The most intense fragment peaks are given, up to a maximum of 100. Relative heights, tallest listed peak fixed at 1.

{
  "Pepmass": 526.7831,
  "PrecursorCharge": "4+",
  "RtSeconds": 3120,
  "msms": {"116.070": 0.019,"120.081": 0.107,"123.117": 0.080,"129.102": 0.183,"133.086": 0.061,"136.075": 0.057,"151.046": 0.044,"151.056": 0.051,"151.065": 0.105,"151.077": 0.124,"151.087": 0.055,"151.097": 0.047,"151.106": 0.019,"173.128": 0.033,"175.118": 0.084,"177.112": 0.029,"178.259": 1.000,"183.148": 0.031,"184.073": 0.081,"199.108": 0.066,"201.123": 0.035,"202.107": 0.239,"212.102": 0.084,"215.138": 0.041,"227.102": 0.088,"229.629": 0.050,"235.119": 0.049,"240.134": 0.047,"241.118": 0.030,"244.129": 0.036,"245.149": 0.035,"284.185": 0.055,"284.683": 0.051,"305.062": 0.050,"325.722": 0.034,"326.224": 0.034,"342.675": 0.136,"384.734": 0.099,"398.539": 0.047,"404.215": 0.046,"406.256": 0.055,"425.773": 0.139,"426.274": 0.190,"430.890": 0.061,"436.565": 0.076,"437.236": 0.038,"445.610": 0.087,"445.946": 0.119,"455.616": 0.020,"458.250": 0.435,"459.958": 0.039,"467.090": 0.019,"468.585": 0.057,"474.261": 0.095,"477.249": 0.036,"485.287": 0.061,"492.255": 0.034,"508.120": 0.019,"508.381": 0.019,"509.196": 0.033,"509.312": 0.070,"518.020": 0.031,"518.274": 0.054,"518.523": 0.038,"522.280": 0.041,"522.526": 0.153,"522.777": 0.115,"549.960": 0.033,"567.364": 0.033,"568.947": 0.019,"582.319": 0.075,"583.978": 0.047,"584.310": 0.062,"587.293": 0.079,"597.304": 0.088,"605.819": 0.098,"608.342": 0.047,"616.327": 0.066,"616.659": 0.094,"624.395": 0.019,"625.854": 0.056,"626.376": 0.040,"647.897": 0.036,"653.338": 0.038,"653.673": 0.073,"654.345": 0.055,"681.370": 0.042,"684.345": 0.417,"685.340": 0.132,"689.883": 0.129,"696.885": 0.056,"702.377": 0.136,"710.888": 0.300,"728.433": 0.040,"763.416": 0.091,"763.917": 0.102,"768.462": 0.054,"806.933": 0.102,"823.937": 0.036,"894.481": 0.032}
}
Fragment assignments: 175.118 = y1 +R, 458.250 = y3 +PW, 229.629 = y3++, 587.293 = y4 +E, 684.345 = y5 +P, 342.675 = y5++, 894.481 = y7 +PL, 625.854 = y10++ +SRL, 689.883 = y11++ +Q, 763.416 = y12++ +F, 806.933 = y13++ +S, 583.978 = y14+++ +H, 616.327 = y15+++ +P, 492.255 = b4, 605.819 = b10++, 404.215 = b10+++, 654.345 = b11++ +P, 436.565 = b11+++, 710.888 = b12++ +L, 474.261 = b12+++, 823.937 = b14++ +PE, 681.370 = y11-NH3++, 240.134 = b2-H2O, 241.118 = b2-NH3, 597.304 = b10-NH3++, 702.377 = b12-NH3++, 522.280 = parent-H2O++++, 522.526 = parent-NH3++++, 437.236 = internal PLPE, 120.081 = imm F, 522.777 = parent-NH3++++ M+1, 584.310 = y14+++ M+1, 616.659 = y15+++ M+1, 763.917 = y12++ M+1
ID: KEPHSFQSRLPLPEPWR (confidence 99%)
Modified residues: none; Molecular formula: C97H146N28O25; Monoisotopic mass: 2103.1014 Da; Error: +0.9 ppm; Bond coverage: 12 of 16; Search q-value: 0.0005; Protein match: MYG1 exonuclease (MYG1, Q9HB07); Residues: 308-324; Precursor neutral mass: 2103.103 Da

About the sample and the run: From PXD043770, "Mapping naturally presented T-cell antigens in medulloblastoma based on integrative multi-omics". Material from Homo sapiens was analysed. Experimental condition: material: brain tumor tissue; clinical group: medulloblastoma; extract: HLA class II immunoprecipitation (Tü39 and L243). The peptides were measured without protease digestion. The measurements used Orbitrap Fusion Lumos as the mass spectrometer and HCD for fragmentation.